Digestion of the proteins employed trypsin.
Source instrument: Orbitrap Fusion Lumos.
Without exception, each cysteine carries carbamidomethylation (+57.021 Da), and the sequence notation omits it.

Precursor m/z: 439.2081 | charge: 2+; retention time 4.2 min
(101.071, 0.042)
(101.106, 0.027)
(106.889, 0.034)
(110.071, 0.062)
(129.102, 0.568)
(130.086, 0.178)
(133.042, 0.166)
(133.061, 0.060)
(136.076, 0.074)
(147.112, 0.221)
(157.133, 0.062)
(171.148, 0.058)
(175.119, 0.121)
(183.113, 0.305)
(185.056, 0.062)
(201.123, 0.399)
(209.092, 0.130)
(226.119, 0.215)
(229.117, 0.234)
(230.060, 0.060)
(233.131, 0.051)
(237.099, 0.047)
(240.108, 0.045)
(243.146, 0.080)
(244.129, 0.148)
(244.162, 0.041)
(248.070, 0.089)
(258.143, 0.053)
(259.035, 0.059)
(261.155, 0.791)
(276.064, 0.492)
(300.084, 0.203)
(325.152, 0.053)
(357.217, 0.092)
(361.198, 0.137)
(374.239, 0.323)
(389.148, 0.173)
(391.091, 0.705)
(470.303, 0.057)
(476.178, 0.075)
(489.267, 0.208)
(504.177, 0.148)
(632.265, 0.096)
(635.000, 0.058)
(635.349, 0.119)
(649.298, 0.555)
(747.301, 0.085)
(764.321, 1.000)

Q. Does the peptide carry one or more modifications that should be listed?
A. None to report.

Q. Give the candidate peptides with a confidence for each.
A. LDCDINK
Certainty: near certain, 99%

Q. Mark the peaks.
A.
y1 147.112
y2 261.155
y3 374.239
y4 489.267
y5 649.298
y5++ 325.152
y6 764.321
b2 229.117
b3 389.148
b4 504.177
y1-H2O 129.102
y1-NH3 130.086
y2-H2O 243.146
y2-NH3 244.129
y3-NH3 357.217
y5-NH3 632.265
y6-NH3 747.301
a2 201.123
a4 476.178
internal DC-CO 248.070
internal DC 276.064
internal DCD 391.091
imm K 101.106
imm C(cam) 133.042

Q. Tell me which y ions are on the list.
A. y1, y2, y3, y4, y5 and y6.

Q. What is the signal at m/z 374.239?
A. You are looking at y3 at m/z 374.239, which corresponds to the last 3 residues (INK), charge 1+.

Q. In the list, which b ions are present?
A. b2, b3 and b4.

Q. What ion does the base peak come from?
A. m/z: 764.321 | Ion: y6 | Description: the last 6 residues (DCDINK), charge 1+